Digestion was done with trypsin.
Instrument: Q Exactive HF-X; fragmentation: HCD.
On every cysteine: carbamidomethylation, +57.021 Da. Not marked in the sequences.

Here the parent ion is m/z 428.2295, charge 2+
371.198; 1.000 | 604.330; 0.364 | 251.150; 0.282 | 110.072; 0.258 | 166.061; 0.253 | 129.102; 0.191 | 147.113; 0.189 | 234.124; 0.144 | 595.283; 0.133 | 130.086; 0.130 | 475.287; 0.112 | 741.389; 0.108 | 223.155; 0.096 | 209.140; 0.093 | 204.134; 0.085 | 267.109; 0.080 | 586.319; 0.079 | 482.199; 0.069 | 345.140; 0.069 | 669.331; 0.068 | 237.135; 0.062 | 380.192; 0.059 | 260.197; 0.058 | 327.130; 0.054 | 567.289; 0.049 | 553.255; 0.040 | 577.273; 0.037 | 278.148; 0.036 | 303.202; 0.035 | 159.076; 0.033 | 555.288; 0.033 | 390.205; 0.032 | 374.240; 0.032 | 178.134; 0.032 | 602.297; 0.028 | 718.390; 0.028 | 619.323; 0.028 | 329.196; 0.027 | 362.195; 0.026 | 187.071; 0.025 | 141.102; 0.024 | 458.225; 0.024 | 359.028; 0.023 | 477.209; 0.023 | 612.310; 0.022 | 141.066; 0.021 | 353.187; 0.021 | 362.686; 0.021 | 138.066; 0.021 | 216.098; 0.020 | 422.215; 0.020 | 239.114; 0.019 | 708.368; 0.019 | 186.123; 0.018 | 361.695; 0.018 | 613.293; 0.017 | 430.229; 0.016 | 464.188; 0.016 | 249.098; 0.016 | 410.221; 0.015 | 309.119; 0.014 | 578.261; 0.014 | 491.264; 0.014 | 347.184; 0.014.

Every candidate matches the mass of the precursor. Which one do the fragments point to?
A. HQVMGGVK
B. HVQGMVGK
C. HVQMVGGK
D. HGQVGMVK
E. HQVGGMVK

HVQGMVGK, choice B. The counts of b and y ions that match are 5 for A, 9 for B, 6 for C, 3 for D and 4 for E.

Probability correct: 0.99
Matched peaks:
  110.072 imm. H
  129.102 y1-H2O
  130.086 y1-NH3
  147.113 y1
  186.123 y2-H2O
  204.134 y2
  209.140 a2
  237.135 b2
  303.202 y3
  347.184 b3-H2O
  422.215 b4
  491.264 y5
  553.255 b5
  602.297 y6-NH3
  619.323 y6
  718.390 y7
Likely also present: IHETNLK (2+), giving b2 251.150, y2 260.197, y3 374.240, b3 380.192, y4 475.287, b5 595.283, y5 604.330, b6 708.368, y6 741.389